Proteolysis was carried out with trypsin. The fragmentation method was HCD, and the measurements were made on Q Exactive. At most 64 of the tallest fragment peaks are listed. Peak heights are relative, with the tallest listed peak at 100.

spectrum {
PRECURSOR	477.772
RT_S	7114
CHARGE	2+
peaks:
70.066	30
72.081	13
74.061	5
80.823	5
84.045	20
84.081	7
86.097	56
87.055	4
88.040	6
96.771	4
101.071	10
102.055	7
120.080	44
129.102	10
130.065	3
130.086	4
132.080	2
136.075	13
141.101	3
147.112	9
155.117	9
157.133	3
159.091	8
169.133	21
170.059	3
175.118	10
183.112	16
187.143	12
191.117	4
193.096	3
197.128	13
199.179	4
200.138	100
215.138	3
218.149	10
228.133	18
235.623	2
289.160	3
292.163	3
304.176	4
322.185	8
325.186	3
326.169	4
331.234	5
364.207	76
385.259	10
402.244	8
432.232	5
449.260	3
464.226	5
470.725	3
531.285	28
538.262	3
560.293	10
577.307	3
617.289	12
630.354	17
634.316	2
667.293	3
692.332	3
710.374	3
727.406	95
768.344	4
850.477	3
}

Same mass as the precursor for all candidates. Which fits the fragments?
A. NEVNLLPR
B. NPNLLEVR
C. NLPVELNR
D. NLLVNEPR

NLPVELNR, listed as C.

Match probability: 99%
Annotation:
y(1): 175.118
y(2): 289.160
y(3): 402.244
y(4): 531.285
y(5): 630.354
y(6): 727.406
y(6)(2+): 364.207
b(2): 228.133
b(3): 325.186
y(6)-17: 710.374
a(1): 87.055
a(2): 200.138
PV-28 internal: 169.133
PV internal: 197.128
PVE internal: 326.169
immonium P: 70.066
immonium V: 72.081
immonium E-18: 84.045
immonium L/I: 86.097
immonium E: 102.055